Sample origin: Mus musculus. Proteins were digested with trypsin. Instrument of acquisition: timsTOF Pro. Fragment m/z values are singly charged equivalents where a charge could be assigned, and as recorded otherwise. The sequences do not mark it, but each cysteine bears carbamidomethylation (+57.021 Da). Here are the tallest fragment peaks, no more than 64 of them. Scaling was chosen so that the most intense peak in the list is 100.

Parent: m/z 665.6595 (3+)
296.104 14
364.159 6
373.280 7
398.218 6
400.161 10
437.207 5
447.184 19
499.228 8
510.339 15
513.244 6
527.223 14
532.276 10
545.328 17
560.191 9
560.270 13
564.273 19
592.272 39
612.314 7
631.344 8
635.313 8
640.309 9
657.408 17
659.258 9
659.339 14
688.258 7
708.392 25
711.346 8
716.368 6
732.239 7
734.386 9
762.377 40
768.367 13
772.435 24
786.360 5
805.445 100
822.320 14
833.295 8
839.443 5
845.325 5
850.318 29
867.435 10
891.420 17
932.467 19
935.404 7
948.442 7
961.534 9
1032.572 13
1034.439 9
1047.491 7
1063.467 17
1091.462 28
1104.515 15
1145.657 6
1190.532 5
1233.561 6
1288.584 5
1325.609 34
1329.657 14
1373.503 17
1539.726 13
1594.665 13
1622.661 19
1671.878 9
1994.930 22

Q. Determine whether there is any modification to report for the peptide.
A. No, none to report.

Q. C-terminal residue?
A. The residue is lysine (K).

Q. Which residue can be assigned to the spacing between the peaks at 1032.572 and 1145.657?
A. The observed gap, 113.085, agrees with the residue mass of leucine or isoleucine (L/I), 113.084.

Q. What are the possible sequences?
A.
* CYPEHYIAGVPYGELVK: very strong

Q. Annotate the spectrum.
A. y7 805.445, b6 850.318, b9 1091.462, y6 708.392, internal-PYGE 447.184, a9 1063.467, y5 545.328, a2 296.104, internal-PYGELV 659.339, a6 822.320, internal-YPEH 527.223, y10 1032.572, internal-PYGEL 560.270, internal-PEHYI 640.309, y9 961.534, y15 1671.878, b8 1034.439, internal-PEHYIA 711.346, y16 3+ 612.314, internal-PEH 364.159, y11 1145.657, b10 1190.532